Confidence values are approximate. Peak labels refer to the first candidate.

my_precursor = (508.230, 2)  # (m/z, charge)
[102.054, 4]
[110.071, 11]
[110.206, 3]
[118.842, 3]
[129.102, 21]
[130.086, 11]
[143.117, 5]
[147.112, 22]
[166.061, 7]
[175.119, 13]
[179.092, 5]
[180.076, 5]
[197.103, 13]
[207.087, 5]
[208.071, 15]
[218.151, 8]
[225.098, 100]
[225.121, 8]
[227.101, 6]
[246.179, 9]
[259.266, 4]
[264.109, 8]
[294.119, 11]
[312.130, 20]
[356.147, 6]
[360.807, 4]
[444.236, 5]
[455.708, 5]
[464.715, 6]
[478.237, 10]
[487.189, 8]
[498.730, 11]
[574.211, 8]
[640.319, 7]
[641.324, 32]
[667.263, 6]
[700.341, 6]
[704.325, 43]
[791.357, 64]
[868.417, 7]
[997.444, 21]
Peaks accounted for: 147.112 [y1], 218.151 [y2], 478.237 [y4], 704.325 [y6], 791.357 [y7], 464.715 [y8 2+], 225.098 [b2], 312.130 [b3], 667.263 [b6], 129.102 [y1-H2O], 130.086 [y1-NH3], 455.708 [y8-H2O 2+], 207.087 [b2-H2O], 294.119 [b3-H2O], 197.103 [a2], 227.101 [internal PE], 356.147 [internal PEE], 102.054 [imm(E)], 110.071 [imm(H)]
Top candidate: SHSPEEMAK (prob. 0.99)
Elemental formula: C41H66N12O16S
Monoisotopic mass: 1014.4440 Da
Explained intensity: 66%
Backbone bonds with an ion: 7 of 8
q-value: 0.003
Observed mass: 1014.445 Da

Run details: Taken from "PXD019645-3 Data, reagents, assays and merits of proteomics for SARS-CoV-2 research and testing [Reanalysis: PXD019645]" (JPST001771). Conditions of this sample: material: cells. The digest was prepared with trypsin. Mass spectrometer: Orbitrap Fusion Lumos.